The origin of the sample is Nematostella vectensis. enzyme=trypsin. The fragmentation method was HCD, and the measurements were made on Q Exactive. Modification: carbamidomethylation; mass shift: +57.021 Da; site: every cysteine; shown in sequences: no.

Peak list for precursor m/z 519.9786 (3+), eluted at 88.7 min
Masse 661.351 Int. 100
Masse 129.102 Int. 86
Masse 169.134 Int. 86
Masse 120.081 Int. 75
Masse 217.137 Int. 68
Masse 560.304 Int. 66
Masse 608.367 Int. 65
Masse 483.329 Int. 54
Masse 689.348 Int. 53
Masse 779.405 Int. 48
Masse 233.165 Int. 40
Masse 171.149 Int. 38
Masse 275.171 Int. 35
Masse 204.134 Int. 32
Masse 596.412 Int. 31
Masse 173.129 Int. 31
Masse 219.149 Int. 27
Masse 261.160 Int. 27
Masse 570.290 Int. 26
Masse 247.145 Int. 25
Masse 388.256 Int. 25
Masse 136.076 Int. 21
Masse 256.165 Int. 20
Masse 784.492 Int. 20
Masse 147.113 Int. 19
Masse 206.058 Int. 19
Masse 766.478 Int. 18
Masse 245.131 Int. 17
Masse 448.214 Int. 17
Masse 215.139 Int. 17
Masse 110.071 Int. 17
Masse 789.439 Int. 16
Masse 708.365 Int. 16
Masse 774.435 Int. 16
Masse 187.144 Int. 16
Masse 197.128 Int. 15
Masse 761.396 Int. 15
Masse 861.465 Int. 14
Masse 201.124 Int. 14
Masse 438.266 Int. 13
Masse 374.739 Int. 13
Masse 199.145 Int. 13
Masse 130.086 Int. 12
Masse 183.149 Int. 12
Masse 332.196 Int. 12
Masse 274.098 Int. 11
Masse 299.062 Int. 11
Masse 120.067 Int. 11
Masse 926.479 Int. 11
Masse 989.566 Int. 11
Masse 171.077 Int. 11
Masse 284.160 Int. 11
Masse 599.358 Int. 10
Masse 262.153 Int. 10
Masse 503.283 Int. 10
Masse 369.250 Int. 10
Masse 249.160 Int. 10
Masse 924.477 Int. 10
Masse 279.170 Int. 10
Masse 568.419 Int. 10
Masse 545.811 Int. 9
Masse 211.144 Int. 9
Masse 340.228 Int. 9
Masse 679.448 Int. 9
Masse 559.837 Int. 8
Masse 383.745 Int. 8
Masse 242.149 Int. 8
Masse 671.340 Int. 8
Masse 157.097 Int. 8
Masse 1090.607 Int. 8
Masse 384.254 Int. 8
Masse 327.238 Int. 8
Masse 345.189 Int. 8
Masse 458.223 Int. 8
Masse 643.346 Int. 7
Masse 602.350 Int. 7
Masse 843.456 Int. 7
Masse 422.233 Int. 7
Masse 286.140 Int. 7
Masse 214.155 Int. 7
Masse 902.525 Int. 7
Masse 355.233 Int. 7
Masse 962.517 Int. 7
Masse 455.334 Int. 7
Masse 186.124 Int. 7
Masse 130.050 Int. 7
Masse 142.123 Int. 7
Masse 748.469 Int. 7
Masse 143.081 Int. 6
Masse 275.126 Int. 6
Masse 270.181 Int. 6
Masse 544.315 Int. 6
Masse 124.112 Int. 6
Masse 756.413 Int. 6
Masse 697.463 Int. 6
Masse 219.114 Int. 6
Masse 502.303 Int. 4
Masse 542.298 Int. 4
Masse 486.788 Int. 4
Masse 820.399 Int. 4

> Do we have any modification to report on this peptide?
Modifications to report: none.

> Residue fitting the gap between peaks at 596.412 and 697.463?
That is a gap of 101.051, so it matches threonine (T) (residue mass 101.048).

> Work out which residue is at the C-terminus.
That is lysine (K).

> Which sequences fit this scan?
1) KVVGVLTSLTGDLAGK, near certain

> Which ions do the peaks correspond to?
y1 +K = 147.113, y2 +G = 204.134, y3 +A = 275.171, y4 +L = 388.256, y5 +D = 503.283, y6 +G = 560.304, y7 +T = 661.351, y8 +L = 774.435, y9 +S = 861.465, y10 +T = 962.517, b3 +KVV = 327.238, b5 +GV = 483.329, b6 +L = 596.412, b7 +T = 697.463, b8 +S = 784.492, y1-H2O = 129.102, y1-NH3 = 130.086, y2-H2O = 186.124, y6-H2O = 542.298, y7-H2O = 643.346, y9-H2O = 843.456, y9-H2O(2+) = 422.233, b2-NH3 = 211.144, b5-H2O(2+) = 233.165, b7-H2O = 679.448, b7-H2O(2+) = 340.228, b8-H2O = 766.478, b8-H2O(2+) = 383.745, a5 = 455.334, a6 = 568.419, int(LAG) = 242.149, int(VVG) = 256.165, int(GVL) = 270.181, int(GDL) = 286.140, int(VVGV) = 355.233, int(VGVL) = 369.250

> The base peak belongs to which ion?
m/z 661.351 is identified as y7, representing the last 7 residues (TGDLAGK), charge 1+.

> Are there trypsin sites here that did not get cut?
Number missed: 1, directly after K1.